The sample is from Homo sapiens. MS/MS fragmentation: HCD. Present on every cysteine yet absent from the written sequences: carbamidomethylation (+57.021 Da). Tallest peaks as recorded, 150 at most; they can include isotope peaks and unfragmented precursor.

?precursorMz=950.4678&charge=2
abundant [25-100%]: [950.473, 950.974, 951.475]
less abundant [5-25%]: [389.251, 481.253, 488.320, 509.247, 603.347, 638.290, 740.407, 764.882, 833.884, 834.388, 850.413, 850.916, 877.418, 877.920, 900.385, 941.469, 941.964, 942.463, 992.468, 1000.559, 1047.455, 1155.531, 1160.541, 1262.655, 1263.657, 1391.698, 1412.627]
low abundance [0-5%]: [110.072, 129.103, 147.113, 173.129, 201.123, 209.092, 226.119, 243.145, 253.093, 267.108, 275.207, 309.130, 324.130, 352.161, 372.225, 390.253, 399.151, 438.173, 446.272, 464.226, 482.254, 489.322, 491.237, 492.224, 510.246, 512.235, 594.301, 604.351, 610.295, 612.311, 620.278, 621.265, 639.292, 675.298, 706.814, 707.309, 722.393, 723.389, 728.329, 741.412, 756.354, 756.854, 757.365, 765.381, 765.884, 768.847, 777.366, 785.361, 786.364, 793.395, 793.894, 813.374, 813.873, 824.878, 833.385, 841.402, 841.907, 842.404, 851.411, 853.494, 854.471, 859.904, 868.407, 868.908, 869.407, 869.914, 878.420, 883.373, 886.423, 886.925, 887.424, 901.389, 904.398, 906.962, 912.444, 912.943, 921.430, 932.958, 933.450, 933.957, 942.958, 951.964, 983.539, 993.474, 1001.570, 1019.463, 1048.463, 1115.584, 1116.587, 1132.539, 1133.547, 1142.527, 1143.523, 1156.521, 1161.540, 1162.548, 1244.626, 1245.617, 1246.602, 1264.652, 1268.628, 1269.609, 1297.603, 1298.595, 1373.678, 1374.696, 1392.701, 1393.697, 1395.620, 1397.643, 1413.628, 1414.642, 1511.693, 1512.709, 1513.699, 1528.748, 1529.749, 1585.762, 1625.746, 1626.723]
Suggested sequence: SLNGHEFDFIHDVNKK
Chance of being right: 0.99
Elemental formula: C85H126N24O26
Monoisotopic mass: 1898.9275 Da
Explained intensity: 87%
Order taken from the database: none
What each peak is:
- imm H, 110.072
- y1-H2O, 129.103
- y1, 147.113
- a2, 173.129
- b2, 201.123
- internal-NK, 243.145
- internal-HD, 253.093
- internal-HE, 267.108
- y2, 275.207
- internal-NGH, 309.130
- internal-GHE, 324.130
- internal-HDV, 352.161
- y3-NH3, 372.225
- y3, 389.251
- y3 isotope, 390.253
- internal-NGHE, 438.173
- a5, 481.253
- a5 isotope, 482.254
- y4, 488.320
- y4 isotope, 489.322
- b5-H2O, 491.237
- b5-NH3, 492.224
- b5, 509.247
- b5 isotope, 510.246
- y5, 603.347
- y5 isotope, 604.351
- a6, 610.295
- b6-H2O, 620.278
- b6-NH3, 621.265
- b6, 638.290
- b6 isotope, 639.292
- b12^2+, 706.814
- y6-H2O, 722.393
- y6, 740.407
- y6 isotope, 741.412
- b13^2+, 756.354
- b13^2+ isotope, 756.854
- a7, 757.365
- y12^2+, 764.882
- y12^2+ isotope, 765.381
- y12^2+ 2nd isotope, 765.884
- b7, 785.361
- b7 isotope, 786.364
- y13^2+, 793.395
- y13^2+ isotope, 793.894
- b14^2+, 813.374
- b14^2+ isotope, 813.873
- y14-H2O^2+, 841.402
- y14-NH3^2+, 841.907
- y14-NH3^2+ isotope, 842.404
- y14^2+, 850.413
- y14^2+ isotope, 850.916
- y14^2+ 2nd isotope, 851.411
- y7, 853.494
- b15-H2O^2+, 868.407
- b15-NH3^2+, 868.908
- b15-NH3^2+ isotope, 869.407
- b15-NH3^2+ 2nd isotope, 869.914
- b15^2+, 877.418
- b15^2+ isotope, 877.920
- b15^2+ 2nd isotope, 878.420
- b8, 900.385
- b8 isotope, 901.389
- y15^2+, 906.962
- prec-H2O^2+, 941.469
- prec-NH3^2+, 941.964
- prec-NH3^2+ isotope, 942.463
- prec-NH3^2+ 2nd isotope, 942.958
- prec^2+, 950.473
- prec^2+ isotope, 950.974
- prec^2+ 2nd isotope, 951.475
- y8-NH3, 983.539
- y8, 1000.559
- y8 isotope, 1001.570
- a9, 1019.463
- b9, 1047.455
- b9 isotope, 1048.463
- y9, 1115.584
- y9 isotope, 1116.587
- a10, 1132.539
- a10 isotope, 1133.547
- b10-H2O, 1142.527
- b10-NH3, 1143.523
- b10, 1160.541
- b10 isotope, 1161.540
- b10 2nd isotope, 1162.548
- y10-NH3, 1245.617
- y10, 1262.655
- y10 isotope, 1263.657
- y10 2nd isotope, 1264.652
- a11, 1269.609
- b11, 1297.603
- y11-H2O, 1373.678
- y11, 1391.698
- y11 isotope, 1392.701
- y11 2nd isotope, 1393.697
- b12, 1412.627
- b12 isotope, 1413.628
- b12 2nd isotope, 1414.642
- b13, 1511.693
- b13 isotope, 1512.709
- y12, 1528.748
- y12 isotope, 1529.749
- b14, 1625.746